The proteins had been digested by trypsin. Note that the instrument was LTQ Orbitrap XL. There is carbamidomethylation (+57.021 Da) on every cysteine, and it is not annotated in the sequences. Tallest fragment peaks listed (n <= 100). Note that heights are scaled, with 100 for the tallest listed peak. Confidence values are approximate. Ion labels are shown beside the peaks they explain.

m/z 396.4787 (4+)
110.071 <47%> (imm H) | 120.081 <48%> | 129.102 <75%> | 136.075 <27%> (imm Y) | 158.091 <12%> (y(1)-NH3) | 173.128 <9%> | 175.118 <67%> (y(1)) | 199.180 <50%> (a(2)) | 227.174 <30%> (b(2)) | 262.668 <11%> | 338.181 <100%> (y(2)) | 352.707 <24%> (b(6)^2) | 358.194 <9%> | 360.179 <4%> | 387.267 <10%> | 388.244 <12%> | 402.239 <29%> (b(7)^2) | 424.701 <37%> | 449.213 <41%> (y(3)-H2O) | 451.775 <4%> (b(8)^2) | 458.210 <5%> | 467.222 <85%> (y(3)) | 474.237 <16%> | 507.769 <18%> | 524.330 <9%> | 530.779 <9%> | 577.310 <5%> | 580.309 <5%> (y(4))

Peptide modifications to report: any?
The answer is no.

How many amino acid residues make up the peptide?
Residues: 13.

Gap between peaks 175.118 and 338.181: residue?
The match is tyrosine (Y): gap 163.063, residue mass 163.063.

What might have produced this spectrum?
1. ILKPHDVVTLEYR (confidence 0.99)

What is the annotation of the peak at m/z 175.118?
For m/z 175.118, the assignment is y(1): the last residue (R), charge 1+.